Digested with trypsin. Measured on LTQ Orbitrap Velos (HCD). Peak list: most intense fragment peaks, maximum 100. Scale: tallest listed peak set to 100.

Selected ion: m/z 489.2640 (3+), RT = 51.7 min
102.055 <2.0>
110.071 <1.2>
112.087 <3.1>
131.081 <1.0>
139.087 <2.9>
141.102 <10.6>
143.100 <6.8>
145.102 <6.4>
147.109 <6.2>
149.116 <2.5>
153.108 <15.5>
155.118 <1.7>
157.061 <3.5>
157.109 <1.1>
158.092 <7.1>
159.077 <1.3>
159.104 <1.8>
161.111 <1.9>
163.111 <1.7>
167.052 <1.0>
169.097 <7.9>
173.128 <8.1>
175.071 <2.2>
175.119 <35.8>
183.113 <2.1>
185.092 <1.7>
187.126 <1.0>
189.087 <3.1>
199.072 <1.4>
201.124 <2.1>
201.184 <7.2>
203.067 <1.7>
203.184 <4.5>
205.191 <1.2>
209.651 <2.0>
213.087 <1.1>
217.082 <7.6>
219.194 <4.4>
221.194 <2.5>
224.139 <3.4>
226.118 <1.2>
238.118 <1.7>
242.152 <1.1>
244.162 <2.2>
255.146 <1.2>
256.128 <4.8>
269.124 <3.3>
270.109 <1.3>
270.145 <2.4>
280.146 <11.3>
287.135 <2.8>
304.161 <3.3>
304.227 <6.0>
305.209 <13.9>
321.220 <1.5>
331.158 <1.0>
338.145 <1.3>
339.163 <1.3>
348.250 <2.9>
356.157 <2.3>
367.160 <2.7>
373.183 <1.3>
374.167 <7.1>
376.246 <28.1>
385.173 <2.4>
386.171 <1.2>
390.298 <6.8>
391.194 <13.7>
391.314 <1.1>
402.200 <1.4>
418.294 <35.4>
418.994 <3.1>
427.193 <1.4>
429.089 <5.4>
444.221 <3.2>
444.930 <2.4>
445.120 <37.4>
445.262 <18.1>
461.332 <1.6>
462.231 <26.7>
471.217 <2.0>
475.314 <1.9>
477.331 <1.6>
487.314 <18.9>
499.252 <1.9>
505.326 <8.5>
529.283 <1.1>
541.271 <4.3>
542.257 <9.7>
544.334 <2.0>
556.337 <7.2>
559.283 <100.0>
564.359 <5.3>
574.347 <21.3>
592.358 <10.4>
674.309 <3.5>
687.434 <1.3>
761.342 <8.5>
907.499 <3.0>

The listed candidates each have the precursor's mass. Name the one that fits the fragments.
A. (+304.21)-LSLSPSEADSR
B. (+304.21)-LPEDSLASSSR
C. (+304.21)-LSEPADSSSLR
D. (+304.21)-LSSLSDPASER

D, sequence (+304.21)-LSSLSDPASER. Looking at matched b and y ions, we get 5 for A, 2 for B, 3 for C and 12 for D.

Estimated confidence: firm, 99%
Identified fragments:
- immonium E, 102.055
- immonium R-17, 112.087
- internal-AS-28, 131.081
- internal-PA-28, 141.102
- internal-SS-18, 157.061
- y1-18, 157.109
- y1-17, 158.092
- internal-AS, 159.077
- internal-PA, 169.097
- internal-SL-28, 173.128
- internal-SS, 175.071
- y1, 175.119
- internal-SL-18, 183.113
- internal-DP-28, 185.092
- internal-SE-28, 189.087
- internal-SE-18, 199.072
- internal-SL, 201.124
- internal-SD, 203.067
- internal-DP, 213.087
- internal-SE, 217.082
- internal-PAS-18, 238.118
- internal-PAS, 256.128
- y5^2, 280.146
- y2-17, 287.135
- y2, 304.161
- whole tag, 305.209
- y3-18, 373.183
- y3-17, 374.167
- internal-PASE, 385.173
- internal-PASE+i, 386.171
- a1, 390.298
- y3, 391.194
- b1, 418.294
- y4-18, 444.221
- y4, 462.231
- a2, 477.331
- b2-18, 487.314
- b2, 505.326
- y5-18, 541.271
- y5-17, 542.257
- y5, 559.283
- a3, 564.359
- b3-18, 574.347
- b3, 592.358
- y6, 674.309
- b4-18, 687.434
- y7, 761.342
- b6, 907.499